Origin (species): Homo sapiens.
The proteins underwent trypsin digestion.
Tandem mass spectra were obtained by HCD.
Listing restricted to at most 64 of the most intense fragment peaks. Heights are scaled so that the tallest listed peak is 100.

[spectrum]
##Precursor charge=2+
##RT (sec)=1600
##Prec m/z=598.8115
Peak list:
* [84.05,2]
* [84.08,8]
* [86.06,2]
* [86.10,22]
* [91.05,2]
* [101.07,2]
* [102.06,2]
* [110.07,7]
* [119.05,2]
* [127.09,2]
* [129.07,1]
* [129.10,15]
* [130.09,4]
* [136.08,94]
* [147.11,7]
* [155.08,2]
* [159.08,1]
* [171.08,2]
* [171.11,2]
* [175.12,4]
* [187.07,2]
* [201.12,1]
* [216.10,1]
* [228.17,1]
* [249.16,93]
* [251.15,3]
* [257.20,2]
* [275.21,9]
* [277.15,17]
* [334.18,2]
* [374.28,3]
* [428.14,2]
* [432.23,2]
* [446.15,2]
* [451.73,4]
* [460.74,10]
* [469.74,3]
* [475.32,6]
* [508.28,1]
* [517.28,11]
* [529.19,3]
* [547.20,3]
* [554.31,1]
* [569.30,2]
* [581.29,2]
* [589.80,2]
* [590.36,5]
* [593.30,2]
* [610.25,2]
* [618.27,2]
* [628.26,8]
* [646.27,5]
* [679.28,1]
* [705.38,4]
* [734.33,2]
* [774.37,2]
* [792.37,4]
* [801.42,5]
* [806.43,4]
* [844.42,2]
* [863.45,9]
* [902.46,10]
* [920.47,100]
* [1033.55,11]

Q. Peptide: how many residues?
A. Peptide length = 11 residues.

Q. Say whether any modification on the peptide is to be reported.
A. Nope.

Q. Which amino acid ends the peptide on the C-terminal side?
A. Lysine, symbol K.

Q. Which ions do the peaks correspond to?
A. imm K-NH3 84.08 | imm L/I 86.10 | y1-H2O 129.10 | y1-NH3 130.09 | imm Y 136.08 | y1 147.11 | internal-GT 159.08 | internal-LG 171.11 | internal-TV 201.12 | internal-GGT 216.10 | internal-VK 228.17 | a2 249.16 | y2-H2O 257.20 | y2 275.21 | b2 277.15 | b3 334.18 | y3 374.28 | y8^2+ 432.23 | y9-H2O^2+ 451.73 | y9^2+ 460.74 | y4 475.32 | y10-H2O^2+ 508.28 | y10^2+ 517.28 | precursor-H2O^2+ 589.80 | y6 705.38 | y7 806.43 | y8 863.45 | y9-H2O 902.46 | y9 920.47 | y10 1033.55

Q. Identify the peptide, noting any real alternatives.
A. YLGGTDDTVKK, probability 99%

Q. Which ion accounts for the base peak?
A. The ion y9 gives the peak at m/z 920.47; it corresponds to the last 9 residues (GGTDDTVKK), charge 1+.

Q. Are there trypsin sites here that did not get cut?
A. Yes; the enzyme missed 1, after K10.

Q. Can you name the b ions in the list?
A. b2 and b3.